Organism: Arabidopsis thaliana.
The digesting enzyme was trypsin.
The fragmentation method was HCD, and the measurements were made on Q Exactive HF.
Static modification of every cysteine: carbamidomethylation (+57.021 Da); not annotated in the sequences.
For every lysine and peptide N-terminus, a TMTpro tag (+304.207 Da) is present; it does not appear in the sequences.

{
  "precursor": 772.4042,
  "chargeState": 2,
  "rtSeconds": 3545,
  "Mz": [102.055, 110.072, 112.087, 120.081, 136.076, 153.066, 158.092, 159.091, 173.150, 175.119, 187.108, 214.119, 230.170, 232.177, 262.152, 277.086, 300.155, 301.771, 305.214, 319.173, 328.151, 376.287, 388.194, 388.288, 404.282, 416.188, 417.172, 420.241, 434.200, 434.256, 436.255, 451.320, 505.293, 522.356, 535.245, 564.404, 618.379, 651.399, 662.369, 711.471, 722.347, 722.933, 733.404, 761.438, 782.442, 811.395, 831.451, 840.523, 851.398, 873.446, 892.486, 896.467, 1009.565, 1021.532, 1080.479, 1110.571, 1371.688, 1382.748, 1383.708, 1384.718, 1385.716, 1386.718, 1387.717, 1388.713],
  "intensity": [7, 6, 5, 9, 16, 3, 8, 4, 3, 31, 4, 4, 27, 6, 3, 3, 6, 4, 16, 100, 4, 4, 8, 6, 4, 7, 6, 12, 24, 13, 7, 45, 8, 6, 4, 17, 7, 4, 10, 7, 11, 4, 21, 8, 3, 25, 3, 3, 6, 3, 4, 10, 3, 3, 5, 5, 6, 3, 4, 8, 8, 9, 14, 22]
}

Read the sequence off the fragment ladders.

Precursor m/z 772.4042, charge 2+, neutral mass 1542.794 Da.

y ions read from the C-terminal end; the starting point is water plus a proton (19.018):
y1 175.119: +156.101 = R
y2 262.152: +87.033 = S
y3 319.173: +57.021 = G
y4 434.200: +115.027 = a mass that would fit D
y5 535.245: +101.045 = T
y7 811.395: +276.150 = possibly L/I + Y
Delta mass, final y ion to intact peptide (MH+): 732.41 = a gap, left open

b ladder, starting at 1.007 for a proton, read from the N-terminus:
b1 434.256: +433.249 = E with the terminal +304.21
b2 505.293: +71.037 = A
b3 618.379: +113.086 = L/I
b4 733.404: +115.025 = D
b5 896.467: +163.063 = Y
b6 1009.565: +113.098 = L/I

What the steps support is EALDYLT<115.027>GSR; they leave the rest open. L = Leu or Ile.

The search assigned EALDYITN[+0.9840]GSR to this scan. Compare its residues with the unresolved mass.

115.027 Da is N[+0.9840], whose residues add up to 115.027.
Calculated mass 1542.785 Da; observed 1542.794 Da.

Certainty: high
Assignments: immonium E at 102.055, immonium R-17 at 112.087, immonium Y at 136.076, y1-17 at 158.092, y1 at 175.119, y2 at 262.152, int ALD at 300.155, tag ion at 305.214, y3 at 319.173, y4-18 at 416.188, y4-17 at 417.172, y4 at 434.200, b1 at 434.256, b2 at 505.293, y5 at 535.245, b3 at 618.379, b4 at 733.404, y7 at 811.395, b5 at 896.467, b6 at 1009.565